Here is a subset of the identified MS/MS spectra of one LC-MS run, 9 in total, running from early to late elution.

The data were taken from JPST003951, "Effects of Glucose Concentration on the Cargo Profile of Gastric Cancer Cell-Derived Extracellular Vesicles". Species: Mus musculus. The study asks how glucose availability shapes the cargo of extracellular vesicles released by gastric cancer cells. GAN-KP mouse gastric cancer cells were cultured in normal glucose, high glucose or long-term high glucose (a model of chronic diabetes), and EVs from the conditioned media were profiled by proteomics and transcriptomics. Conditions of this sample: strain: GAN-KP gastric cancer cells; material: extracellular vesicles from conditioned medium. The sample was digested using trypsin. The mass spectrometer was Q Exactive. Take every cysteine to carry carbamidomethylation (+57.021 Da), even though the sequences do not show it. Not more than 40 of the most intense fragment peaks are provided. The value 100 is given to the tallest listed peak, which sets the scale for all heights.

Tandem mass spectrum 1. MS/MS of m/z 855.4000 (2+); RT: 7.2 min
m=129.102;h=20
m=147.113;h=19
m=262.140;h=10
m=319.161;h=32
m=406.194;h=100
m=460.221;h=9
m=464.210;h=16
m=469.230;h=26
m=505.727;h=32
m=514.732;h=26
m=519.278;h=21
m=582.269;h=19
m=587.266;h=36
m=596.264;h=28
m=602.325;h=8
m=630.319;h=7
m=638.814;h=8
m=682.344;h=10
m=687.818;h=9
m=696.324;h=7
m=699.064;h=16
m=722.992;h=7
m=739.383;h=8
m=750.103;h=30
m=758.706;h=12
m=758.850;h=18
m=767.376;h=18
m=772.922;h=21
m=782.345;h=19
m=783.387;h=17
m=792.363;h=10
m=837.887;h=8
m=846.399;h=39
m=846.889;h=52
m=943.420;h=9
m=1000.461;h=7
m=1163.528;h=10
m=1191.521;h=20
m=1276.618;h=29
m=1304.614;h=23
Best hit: ITGVTENGSCATISGDK
Confidence: probable
Also possible: none
Assignments: 147.113 is y1, 262.140 is y2, 319.161 is y3, 406.194 is y4, 519.278 is y5, 1191.521 is b12, 1304.614 is b13, 129.102 is y1-H2O, 1163.528 is a12, 1276.618 is a13, 846.399 is precursor-H2O^2+, 846.889 is precursor-NH3^2+

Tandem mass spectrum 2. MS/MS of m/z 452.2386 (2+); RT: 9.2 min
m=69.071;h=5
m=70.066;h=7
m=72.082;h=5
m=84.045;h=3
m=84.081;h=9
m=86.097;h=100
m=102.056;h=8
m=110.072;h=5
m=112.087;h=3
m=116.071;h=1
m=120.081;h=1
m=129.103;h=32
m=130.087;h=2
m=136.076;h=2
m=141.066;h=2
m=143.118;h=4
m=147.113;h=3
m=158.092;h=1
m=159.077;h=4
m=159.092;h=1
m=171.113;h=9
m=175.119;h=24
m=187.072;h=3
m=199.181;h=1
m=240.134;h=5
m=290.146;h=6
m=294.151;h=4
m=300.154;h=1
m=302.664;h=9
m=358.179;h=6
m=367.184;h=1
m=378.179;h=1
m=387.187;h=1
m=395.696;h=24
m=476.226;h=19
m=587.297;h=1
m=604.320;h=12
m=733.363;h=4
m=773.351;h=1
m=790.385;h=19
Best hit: IGEKWDR
Confidence: secure
Also possible: none
Assignments: 175.119 is y1, 290.146 is y2, 476.226 is y3, 604.320 is y4, 302.664 is y4^2+, 733.363 is y5, 367.184 is y5^2+, 790.385 is y6, 395.696 is y6^2+, 171.113 is b2, 300.154 is b3, 158.092 is y1-NH3, 587.297 is y4-NH3, 294.151 is y4-NH3^2+, 358.179 is y5-H2O^2+, 773.351 is y6-NH3, 387.187 is y6-NH3^2+, 143.118 is a2, 159.077 is GE-CO internal, 187.072 is GE internal, 84.045 is immonium E-H2O, 84.081 is immonium K-NH3, 86.097 is immonium L/I, 102.056 is immonium E, 112.087 is immonium R-NH3, 159.092 is immonium W

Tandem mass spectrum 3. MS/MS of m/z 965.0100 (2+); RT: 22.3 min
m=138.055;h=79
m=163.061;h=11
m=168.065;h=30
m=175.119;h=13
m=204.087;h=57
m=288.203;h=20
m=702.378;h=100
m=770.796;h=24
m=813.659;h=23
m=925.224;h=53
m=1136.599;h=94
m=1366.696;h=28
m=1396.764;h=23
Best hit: KVTAYTEPSHIPSTELR
Confidence: probable
Also possible: none
Assignments: 175.119 is y1, 288.203 is y2, 702.378 is y6, 1136.599 is y10, 1366.696 is y12

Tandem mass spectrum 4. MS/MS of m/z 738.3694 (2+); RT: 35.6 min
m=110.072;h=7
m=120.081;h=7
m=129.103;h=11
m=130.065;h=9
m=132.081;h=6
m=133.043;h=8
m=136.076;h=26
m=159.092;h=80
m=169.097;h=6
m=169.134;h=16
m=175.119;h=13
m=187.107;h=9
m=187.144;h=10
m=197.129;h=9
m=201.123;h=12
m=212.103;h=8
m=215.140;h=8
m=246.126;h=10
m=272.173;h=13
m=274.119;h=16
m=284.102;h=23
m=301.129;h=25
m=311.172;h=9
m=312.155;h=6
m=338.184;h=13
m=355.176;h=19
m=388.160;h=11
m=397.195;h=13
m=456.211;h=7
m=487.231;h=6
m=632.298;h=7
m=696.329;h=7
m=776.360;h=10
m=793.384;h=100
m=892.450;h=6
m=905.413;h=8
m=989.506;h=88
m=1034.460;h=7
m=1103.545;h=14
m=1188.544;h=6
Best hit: VSWNPVPGATEYR
Confidence: secure
Also possible: none
Assignments: 175.119 is y1, 338.184 is y2, 696.329 is y6, 793.384 is y7, 397.195 is y7^2+, 892.450 is y8, 989.506 is y9, 1103.545 is y10, 187.107 is b2, 487.231 is b4, 776.360 is y7-NH3, 169.097 is b2-H2O, 355.176 is b3-H2O, 169.134 is PV-CO internal, 197.129 is PV internal, 212.103 is NP internal, 246.126 is SW-CO internal, 274.119 is SW internal, 301.129 is WN internal, 311.172 is NPV internal, 388.160 is SWN internal, 456.211 is PGATE internal, 136.076 is immonium Y, 159.092 is immonium W

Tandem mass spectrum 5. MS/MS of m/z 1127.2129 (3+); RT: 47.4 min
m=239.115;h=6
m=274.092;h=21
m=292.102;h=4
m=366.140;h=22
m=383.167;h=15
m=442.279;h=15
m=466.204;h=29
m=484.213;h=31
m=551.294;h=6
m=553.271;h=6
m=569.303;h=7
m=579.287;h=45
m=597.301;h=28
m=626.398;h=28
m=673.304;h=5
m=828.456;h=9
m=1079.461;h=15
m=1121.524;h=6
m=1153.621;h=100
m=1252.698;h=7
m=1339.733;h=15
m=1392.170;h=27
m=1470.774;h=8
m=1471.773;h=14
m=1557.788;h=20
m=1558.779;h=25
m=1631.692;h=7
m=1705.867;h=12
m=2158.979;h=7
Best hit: SGTHTLPVEQGDMQGHFSMSVPVESDIAPVAR
Confidence: probable
Also possible: none
Assignments: 442.279 is y4, 626.398 is y6, 828.456 is y8, 1153.621 is y11, 1252.698 is y12, 1339.733 is y13, 1470.774 is y14, 1557.788 is y15, 1392.170 is y26^2+, 383.167 is b4, 484.213 is b5, 597.301 is b6, 1558.779 is y29-H2O^2+, 466.204 is b5-H2O, 579.287 is b6-H2O, 569.303 is a6, 1121.524 is precursor-NH3^3+, 239.115 is TH internal, 1471.773 is y14 M+1

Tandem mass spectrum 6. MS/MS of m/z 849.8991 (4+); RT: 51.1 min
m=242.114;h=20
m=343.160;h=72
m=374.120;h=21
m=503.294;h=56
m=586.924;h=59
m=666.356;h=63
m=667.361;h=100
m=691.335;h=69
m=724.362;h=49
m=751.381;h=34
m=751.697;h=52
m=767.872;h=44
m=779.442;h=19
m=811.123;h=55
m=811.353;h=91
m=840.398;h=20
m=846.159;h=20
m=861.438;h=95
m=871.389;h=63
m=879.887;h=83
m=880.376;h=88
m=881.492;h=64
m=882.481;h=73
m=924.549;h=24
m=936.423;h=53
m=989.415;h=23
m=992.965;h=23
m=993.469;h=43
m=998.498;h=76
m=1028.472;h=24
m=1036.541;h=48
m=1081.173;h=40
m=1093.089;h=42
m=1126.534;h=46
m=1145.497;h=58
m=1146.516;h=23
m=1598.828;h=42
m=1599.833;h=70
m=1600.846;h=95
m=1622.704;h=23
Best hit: GVSADEEVKDDPGILIHSCNFDHGLCGWIR
Confidence: probable
Also possible: none
Assignments: 691.335 is y5, 861.438 is y7, 998.498 is y8, 811.353 is y13^2+, 879.887 is y14^2+, 586.924 is y14^3+, 936.423 is y15^2+, 992.965 is y16^2+, 1126.534 is y19^2+, 1145.497 is b11, 374.120 is DEE internal, 993.469 is y16^2+ M+1

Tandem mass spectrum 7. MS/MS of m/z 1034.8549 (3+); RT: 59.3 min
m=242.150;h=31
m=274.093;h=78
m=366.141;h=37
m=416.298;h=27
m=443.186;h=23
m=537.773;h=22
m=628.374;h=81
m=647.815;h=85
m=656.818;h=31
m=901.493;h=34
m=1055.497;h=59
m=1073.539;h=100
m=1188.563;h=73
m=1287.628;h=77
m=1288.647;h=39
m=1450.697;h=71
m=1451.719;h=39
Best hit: VRDGPQWTDGVTVLQYVDGDLCPDKIR
Confidence: probable
Also possible: none
Assignments: 416.298 is y3, 628.374 is y5, 901.493 is y7, 1073.539 is y9, 1188.563 is y10, 1287.628 is y11, 1450.697 is y12, 1055.497 is b9, 656.818 is b12^2+, 647.815 is b12-H2O^2+, 242.150 is LQ internal

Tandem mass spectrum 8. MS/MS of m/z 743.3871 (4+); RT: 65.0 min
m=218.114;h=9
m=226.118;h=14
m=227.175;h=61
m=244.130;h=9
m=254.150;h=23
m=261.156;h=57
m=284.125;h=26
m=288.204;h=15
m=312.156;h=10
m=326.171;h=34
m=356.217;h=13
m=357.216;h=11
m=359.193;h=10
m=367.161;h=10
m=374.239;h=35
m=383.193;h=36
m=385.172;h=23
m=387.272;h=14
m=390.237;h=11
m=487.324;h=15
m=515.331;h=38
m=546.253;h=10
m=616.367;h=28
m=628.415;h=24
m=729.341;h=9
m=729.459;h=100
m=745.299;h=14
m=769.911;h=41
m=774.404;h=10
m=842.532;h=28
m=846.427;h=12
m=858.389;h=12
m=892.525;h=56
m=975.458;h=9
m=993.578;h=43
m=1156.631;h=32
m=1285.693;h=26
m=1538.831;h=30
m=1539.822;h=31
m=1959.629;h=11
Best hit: EVTSDSGSIVVSGLTPGVEYTYTIQVLR
Confidence: probable
Also possible: none
Assignments: 288.204 is y2, 387.272 is y3, 515.331 is y4, 628.415 is y5, 729.459 is y6, 892.525 is y7, 993.578 is y8, 1156.631 is y9, 1285.693 is y10, 1538.831 is y13, 769.911 is y13^2+, 975.458 is b10, 312.156 is b3-H2O, 745.299 is b8-H2O, 858.389 is b9-H2O, 226.118 is VSG-H2O internal, 244.130 is VSG internal, 254.150 is PGV internal, 357.216 is GSIV internal, 359.193 is SGLT internal, 383.193 is PGVE internal, 546.253 is PGVEY internal, 1539.822 is y13 M+1

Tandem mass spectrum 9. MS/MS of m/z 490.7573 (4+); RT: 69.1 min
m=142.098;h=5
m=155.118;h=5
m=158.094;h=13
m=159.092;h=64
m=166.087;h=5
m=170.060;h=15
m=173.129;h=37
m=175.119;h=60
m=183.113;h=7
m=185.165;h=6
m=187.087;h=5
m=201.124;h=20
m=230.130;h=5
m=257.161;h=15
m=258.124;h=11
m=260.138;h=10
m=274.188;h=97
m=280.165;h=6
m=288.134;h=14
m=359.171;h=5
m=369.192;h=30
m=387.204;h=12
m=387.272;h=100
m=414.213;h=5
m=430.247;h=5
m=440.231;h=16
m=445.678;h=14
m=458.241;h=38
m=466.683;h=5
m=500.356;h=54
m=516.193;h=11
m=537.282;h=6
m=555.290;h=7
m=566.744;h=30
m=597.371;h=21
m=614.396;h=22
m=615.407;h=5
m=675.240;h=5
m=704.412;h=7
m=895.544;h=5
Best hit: WRSDTGKCVDASPLLVR
Confidence: probable
Also possible: none
Assignments: 175.119 is y1, 274.188 is y2, 387.272 is y3, 500.356 is y4, 158.094 is y1-NH3, 257.161 is y2-NH3, 159.092 is immonium W